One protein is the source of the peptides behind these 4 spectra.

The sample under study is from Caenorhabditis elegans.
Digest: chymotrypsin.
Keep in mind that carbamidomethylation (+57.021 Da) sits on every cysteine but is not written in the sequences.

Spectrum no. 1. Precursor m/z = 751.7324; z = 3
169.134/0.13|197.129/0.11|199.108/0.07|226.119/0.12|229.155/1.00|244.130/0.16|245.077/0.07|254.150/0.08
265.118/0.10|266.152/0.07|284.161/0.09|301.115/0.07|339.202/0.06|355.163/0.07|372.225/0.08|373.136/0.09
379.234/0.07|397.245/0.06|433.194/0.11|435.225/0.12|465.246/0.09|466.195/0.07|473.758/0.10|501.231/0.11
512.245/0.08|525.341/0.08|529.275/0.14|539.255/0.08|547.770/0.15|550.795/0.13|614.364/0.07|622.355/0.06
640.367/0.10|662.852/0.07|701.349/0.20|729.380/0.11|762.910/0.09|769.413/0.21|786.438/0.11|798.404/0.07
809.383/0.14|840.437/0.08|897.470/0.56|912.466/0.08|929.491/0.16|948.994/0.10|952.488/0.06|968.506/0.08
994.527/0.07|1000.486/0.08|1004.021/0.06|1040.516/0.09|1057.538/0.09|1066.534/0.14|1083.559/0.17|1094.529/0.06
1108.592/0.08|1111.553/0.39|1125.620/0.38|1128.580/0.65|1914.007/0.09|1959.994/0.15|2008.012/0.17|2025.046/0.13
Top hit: KDKNKNSNQAPVSLKDEQPL
Chance of being right: 99%
Annotation:
169.134/0.13 internal-PV-CO|197.129/0.11 internal-PV|199.108/0.07 ?|226.119/0.12 b2-H2O+|229.155/1.00 y2+|244.130/0.16 b2+|245.077/0.07 internal-DE|254.150/0.08 ?
265.118/0.10 ?|266.152/0.07 internal-PVS-H2O|284.161/0.09 internal-PVS|301.115/0.07 ?|339.202/0.06 y3-H2O+|355.163/0.07 internal-EQP|372.225/0.08 b3+|373.136/0.09 internal-DEQ
379.234/0.07 ?|397.245/0.06 internal-PVSL|433.194/0.11 ?|435.225/0.12 ?|465.246/0.09 b8++|466.195/0.07 ?|473.758/0.10 ?|501.231/0.11 internal-KDEQ
512.245/0.08 ?|525.341/0.08 internal-PVSLK|529.275/0.14 b9++|539.255/0.08 ?|547.770/0.15 ?|550.795/0.13 ?|614.364/0.07 b5+|622.355/0.06 ?
640.367/0.10 internal-PVSLKD|662.852/0.07 b12++|701.349/0.20 ?|729.380/0.11 y6+|762.910/0.09 b14++|769.413/0.21 ?|786.438/0.11 ?|798.404/0.07 b7-NH3+
809.383/0.14 ?|840.437/0.08 ?|897.470/0.56 ?|912.466/0.08 b8-NH3+|929.491/0.16 b8+|948.994/0.10 b17++|952.488/0.06 ?|968.506/0.08 ?
994.527/0.07 ?|1000.486/0.08 ?|1004.021/0.06 b18-H2O++|1040.516/0.09 b9-NH3+|1057.538/0.09 b9+|1066.534/0.14 ?|1083.559/0.17 ?|1094.529/0.06 ?
1108.592/0.08 y10-NH3+|1111.553/0.39 b10-NH3+|1125.620/0.38 y10+|1128.580/0.65 b10+|1914.007/0.09 ?|1959.994/0.15 ?|2008.012/0.17 b18-NH3+|2025.046/0.13 b18+

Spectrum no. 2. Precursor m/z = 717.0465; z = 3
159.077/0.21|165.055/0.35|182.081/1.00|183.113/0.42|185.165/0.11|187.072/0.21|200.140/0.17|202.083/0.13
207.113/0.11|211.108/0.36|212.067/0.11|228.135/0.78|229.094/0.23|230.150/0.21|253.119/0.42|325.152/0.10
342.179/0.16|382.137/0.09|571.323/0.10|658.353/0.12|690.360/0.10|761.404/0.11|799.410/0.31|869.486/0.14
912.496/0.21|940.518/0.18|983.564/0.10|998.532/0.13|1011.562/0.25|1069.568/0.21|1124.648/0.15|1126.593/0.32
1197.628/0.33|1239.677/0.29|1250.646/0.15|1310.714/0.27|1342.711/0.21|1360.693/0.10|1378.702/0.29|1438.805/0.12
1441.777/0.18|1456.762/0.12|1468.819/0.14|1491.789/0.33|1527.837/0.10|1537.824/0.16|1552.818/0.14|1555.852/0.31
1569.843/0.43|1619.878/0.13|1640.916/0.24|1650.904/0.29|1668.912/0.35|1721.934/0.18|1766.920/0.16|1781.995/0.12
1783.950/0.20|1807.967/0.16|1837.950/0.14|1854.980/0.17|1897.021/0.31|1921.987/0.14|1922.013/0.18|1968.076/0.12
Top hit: LNNSTKIQEERQKVIDAY
Chance of being right: 99%
Annotation:
159.077/0.21 internal-DA-CO|165.055/0.35 ?|182.081/1.00 y1+|183.113/0.42 ?|185.165/0.11 ?|187.072/0.21 internal-DA|200.140/0.17 a2+|202.083/0.13 internal-NS
207.113/0.11 ?|211.108/0.36 b2-NH3+|212.067/0.11 ?|228.135/0.78 b2+|229.094/0.23 internal-NN|230.150/0.21 internal-TK|253.119/0.42 y2+|325.152/0.10 b3-NH3+
342.179/0.16 b3+|382.137/0.09 ?|571.323/0.10 ?|658.353/0.12 b6+|690.360/0.10 ?|761.404/0.11 ?|799.410/0.31 ?|869.486/0.14 ?
912.496/0.21 ?|940.518/0.18 ?|983.564/0.10 ?|998.532/0.13 ?|1011.562/0.25 ?|1069.568/0.21 ?|1124.648/0.15 ?|1126.593/0.32 ?
1197.628/0.33 ?|1239.677/0.29 ?|1250.646/0.15 y10+|1310.714/0.27 ?|1342.711/0.21 ?|1360.693/0.10 y11-H2O+|1378.702/0.29 y11+|1438.805/0.12 ?
1441.777/0.18 ?|1456.762/0.12 ?|1468.819/0.14 ?|1491.789/0.33 y12+|1527.837/0.10 ?|1537.824/0.16 ?|1552.818/0.14 b13-NH3+|1555.852/0.31 ?
1569.843/0.43 b13+|1619.878/0.13 y13+|1640.916/0.24 a14+|1650.904/0.29 b14-H2O+|1668.912/0.35 b14+|1721.934/0.18 ?|1766.920/0.16 ?|1781.995/0.12 b15+
1783.950/0.20 ?|1807.967/0.16 y15+|1837.950/0.14 ?|1854.980/0.17 ?|1897.021/0.31 b16+|1921.987/0.14 y16+|1922.013/0.18 ?|1968.076/0.12 b17+

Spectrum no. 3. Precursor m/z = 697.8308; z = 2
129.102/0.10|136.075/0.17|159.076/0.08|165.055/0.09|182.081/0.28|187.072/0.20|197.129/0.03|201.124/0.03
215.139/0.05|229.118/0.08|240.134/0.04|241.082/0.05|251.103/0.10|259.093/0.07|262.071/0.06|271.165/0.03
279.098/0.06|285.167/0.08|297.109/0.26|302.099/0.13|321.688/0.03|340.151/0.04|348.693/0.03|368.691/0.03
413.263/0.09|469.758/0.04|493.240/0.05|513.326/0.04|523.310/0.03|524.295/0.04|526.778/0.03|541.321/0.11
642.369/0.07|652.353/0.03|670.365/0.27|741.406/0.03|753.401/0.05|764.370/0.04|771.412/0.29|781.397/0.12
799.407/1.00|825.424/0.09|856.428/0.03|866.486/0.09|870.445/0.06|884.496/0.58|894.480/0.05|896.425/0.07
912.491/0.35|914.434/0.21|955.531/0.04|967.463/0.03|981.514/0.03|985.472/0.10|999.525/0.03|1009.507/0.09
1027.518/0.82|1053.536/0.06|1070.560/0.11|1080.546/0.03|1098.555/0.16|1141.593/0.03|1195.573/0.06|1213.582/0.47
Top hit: AGRKQEEIDADY
Chance of being right: 99%
Annotation:
129.102/0.10 ?|136.075/0.17 immonium Y|159.076/0.08 internal-DA-CO|165.055/0.09 ?|182.081/0.28 y1+|187.072/0.20 internal-DA|197.129/0.03 ?|201.124/0.03 internal-ID-CO
215.139/0.05 ?|229.118/0.08 internal-ID|240.134/0.04 ?|241.082/0.05 internal-EE-H2O|251.103/0.10 ?|259.093/0.07 internal-EE|262.071/0.06 ?|271.165/0.03 ?
279.098/0.06 y2-H2O+|285.167/0.08 b3+|297.109/0.26 y2+|302.099/0.13 internal-DAD|321.688/0.03 ?|340.151/0.04 ?|348.693/0.03 ?|368.691/0.03 ?
413.263/0.09 b4+|469.758/0.04 ?|493.240/0.05 ?|513.326/0.04 a5+|523.310/0.03 b5-H2O+|524.295/0.04 b5-NH3+|526.778/0.03 ?|541.321/0.11 b5+
642.369/0.07 a6+|652.353/0.03 b6-H2O+|670.365/0.27 b6+|741.406/0.03 ?|753.401/0.05 ?|764.370/0.04 ?|771.412/0.29 a7+|781.397/0.12 b7-H2O+
799.407/1.00 b7+|825.424/0.09 ?|856.428/0.03 ?|866.486/0.09 ?|870.445/0.06 ?|884.496/0.58 a8+|894.480/0.05 b8-H2O+|896.425/0.07 ?
912.491/0.35 b8+|914.434/0.21 ?|955.531/0.04 ?|967.463/0.03 ?|981.514/0.03 ?|985.472/0.10 ?|999.525/0.03 a9+|1009.507/0.09 b9-H2O+
1027.518/0.82 b9+|1053.536/0.06 ?|1070.560/0.11 a10+|1080.546/0.03 b10-H2O+|1098.555/0.16 b10+|1141.593/0.03 ?|1195.573/0.06 b11-H2O+|1213.582/0.47 b11+

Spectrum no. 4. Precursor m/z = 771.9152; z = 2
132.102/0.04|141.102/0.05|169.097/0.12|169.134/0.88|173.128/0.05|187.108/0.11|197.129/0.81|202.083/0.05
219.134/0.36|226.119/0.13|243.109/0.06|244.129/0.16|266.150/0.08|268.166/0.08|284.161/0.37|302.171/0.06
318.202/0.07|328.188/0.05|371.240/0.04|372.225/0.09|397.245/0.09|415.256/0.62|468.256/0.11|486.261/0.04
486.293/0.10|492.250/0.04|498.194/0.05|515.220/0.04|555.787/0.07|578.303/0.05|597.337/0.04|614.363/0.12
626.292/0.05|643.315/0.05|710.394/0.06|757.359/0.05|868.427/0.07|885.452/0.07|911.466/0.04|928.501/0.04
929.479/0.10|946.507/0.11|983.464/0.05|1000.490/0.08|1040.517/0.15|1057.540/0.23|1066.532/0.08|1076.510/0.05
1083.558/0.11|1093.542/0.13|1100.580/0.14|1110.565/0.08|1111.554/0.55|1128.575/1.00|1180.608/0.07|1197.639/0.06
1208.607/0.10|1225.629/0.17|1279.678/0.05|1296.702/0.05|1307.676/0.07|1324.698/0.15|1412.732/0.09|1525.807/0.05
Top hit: KDKNKNSNQAPVSL
Chance of being right: 99%
Annotation:
132.102/0.04 y1+|141.102/0.05 internal-AP-CO|169.097/0.12 internal-AP|169.134/0.88 internal-PV-CO|173.128/0.05 ?|187.108/0.11 internal-VS|197.129/0.81 internal-PV|202.083/0.05 internal-NS
219.134/0.36 y2+|226.119/0.13 b2-H2O+|243.109/0.06 internal-NQ|244.129/0.16 b2+|266.150/0.08 internal-PVS-H2O|268.166/0.08 internal-APV|284.161/0.37 internal-PVS|302.171/0.06 ?
318.202/0.07 y3+|328.188/0.05 ?|371.240/0.04 internal-KNK|372.225/0.09 b3+|397.245/0.09 y4-H2O+|415.256/0.62 y4+|468.256/0.11 b4-H2O+|486.261/0.04 ?
486.293/0.10 y5+|492.250/0.04 ?|498.194/0.05 ?|515.220/0.04 ?|555.787/0.07 b10-H2O++|578.303/0.05 ?|597.337/0.04 b5-NH3+|614.363/0.12 b5+
626.292/0.05 ?|643.315/0.05 ?|710.394/0.06 b6-H2O+|757.359/0.05 ?|868.427/0.07 ?|885.452/0.07 ?|911.466/0.04 b8-H2O+|928.501/0.04 ?
929.479/0.10 b8+|946.507/0.11 ?|983.464/0.05 ?|1000.490/0.08 ?|1040.517/0.15 b9-NH3+|1057.540/0.23 b9+|1066.532/0.08 ?|1076.510/0.05 ?
1083.558/0.11 ?|1093.542/0.13 ?|1100.580/0.14 a10+|1110.565/0.08 b10-H2O+|1111.554/0.55 b10-NH3+|1128.575/1.00 b10+|1180.608/0.07 ?|1197.639/0.06 a11+
1208.607/0.10 b11-NH3+|1225.629/0.17 b11+|1279.678/0.05 ?|1296.702/0.05 a12+|1307.676/0.07 b12-NH3+|1324.698/0.15 b12+|1412.732/0.09 ?|1525.807/0.05 ?

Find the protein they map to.
DUF1014-domain-containing protein (CELE_Y41D4B.11, Q95Y11).

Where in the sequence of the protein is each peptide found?
KDKNKNSNQAPVSL (31-44), KDKNKNSNQAPVSLKDEQPL (31-50), AGRKQEEIDADY (122-133), LNNSTKIQEERQKVIDAY (310-327).

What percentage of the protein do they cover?
Coverage: 50 of 349 residues, 14%.